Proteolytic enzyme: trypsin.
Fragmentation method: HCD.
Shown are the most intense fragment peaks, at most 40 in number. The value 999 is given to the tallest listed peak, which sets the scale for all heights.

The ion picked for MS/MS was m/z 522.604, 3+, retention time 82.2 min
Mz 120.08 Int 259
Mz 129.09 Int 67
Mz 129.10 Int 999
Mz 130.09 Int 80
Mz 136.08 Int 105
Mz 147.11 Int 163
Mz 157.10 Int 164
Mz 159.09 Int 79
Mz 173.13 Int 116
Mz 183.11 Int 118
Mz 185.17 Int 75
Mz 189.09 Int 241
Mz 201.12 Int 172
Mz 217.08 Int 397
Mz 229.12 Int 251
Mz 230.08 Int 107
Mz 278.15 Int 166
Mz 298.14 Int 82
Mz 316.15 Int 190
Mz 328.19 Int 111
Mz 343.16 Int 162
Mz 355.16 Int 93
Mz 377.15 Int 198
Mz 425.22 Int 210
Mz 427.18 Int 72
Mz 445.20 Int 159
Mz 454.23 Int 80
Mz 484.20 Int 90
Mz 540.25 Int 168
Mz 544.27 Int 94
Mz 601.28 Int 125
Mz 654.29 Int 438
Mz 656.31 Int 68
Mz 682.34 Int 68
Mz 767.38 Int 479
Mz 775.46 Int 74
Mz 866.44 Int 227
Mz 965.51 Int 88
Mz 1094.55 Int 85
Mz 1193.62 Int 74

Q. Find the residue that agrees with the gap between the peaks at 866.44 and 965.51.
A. Subtraction gives 99.07, which matches the residue mass of valine (V) (99.07).

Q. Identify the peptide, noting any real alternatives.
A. GVSEVEVVINDFMK [high]

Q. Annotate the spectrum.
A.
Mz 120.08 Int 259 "F immonium"
Mz 129.09 Int 67 "?"
Mz 129.10 Int 999 "a2+"
Mz 130.09 Int 80 "y1-NH3+"
Mz 136.08 Int 105 "?"
Mz 147.11 Int 163 "y1+"
Mz 157.10 Int 164 "b2+"
Mz 159.09 Int 79 "?"
Mz 173.13 Int 116 "?"
Mz 183.11 Int 118 "?"
Mz 185.17 Int 75 "?"
Mz 189.09 Int 241 "int SE-CO"
Mz 201.12 Int 172 "int EV-CO"
Mz 217.08 Int 397 "int SE"
Mz 229.12 Int 251 "int EV"
Mz 230.08 Int 107 "int ND"
Mz 278.15 Int 166 "y2+"
Mz 298.14 Int 82 "int VSE-H2O"
Mz 316.15 Int 190 "int VSE"
Mz 328.19 Int 111 "int VEV"
Mz 343.16 Int 162 "int IND"
Mz 355.16 Int 93 "b4-H2O+"
Mz 377.15 Int 198 "int NDF"
Mz 425.22 Int 210 "y3+"
Mz 427.18 Int 72 "?"
Mz 445.20 Int 159 "int SEVE"
Mz 454.23 Int 80 "b5-H2O+"
Mz 484.20 Int 90 "?"
Mz 540.25 Int 168 "y4+"
Mz 544.27 Int 94 "?"
Mz 601.28 Int 125 "b6+"
Mz 654.29 Int 438 "y5+"
Mz 656.31 Int 68 "?"
Mz 682.34 Int 68 "b7-H2O+"
Mz 767.38 Int 479 "y6+"
Mz 775.46 Int 74 "?"
Mz 866.44 Int 227 "y7+"
Mz 965.51 Int 88 "y8+"
Mz 1094.55 Int 85 "y9+"
Mz 1193.62 Int 74 "y10+"

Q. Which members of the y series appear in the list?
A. y1, y2, y3, y4, y5, y6, y7, y8, y9 and y10.